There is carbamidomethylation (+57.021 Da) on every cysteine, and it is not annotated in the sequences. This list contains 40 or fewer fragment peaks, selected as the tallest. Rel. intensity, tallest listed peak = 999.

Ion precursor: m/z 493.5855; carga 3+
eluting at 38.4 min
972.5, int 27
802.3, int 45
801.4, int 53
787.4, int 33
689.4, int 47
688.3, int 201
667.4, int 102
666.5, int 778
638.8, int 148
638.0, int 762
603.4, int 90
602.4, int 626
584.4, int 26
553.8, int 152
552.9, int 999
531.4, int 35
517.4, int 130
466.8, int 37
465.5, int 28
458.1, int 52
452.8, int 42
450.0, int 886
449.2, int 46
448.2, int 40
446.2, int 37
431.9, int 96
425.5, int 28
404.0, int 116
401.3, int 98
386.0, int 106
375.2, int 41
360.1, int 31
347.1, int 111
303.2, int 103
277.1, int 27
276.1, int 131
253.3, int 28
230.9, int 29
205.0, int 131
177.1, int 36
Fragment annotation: y2 +KR (303.2), y7++ (452.8), y8++ +E (517.4), y9++ +A (552.9), y10++ +V (602.4), y11++ +A (638.0), y12++ +G (666.5), b2 +FG (205.0), b3 +A (276.1), b4 +V (375.2), b5 +A (446.2), y3-NH3 (401.3), a2 (177.1), a4 (347.1)
Putative peptide: FGAVAENCVLDKR
Estimated confidence: 99%
Mods: only the fixed ones
Molecular formula: C63H103N19O20S
Precursor mass error: -0.1 ppm
Share of listed intensity explained: 62%
Bond coverage: 7 of 12
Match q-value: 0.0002
Order taken from the database: N7-D11, K12-R13

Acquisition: This sample is of Trypanosoma cruzi Dm28c origin. The study looks for protein interactors of the mRNA export factors TcSub2 and TceIF4AIII in Trypanosoma cruzi, to find new parts of the trypanosome mRNA maturation and export machinery. Each bait purification is paired with a wild-type control purification. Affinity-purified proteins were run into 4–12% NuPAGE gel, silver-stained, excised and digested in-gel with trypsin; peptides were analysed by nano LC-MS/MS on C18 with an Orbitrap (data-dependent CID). Conditions of this sample: strain: Dm28c; genotype: wild type. Proteins were digested with trypsin. The peptides were measured on LTQ Orbitrap XL ETD. The fragment scans are low resolution (about ±0.5 m/z).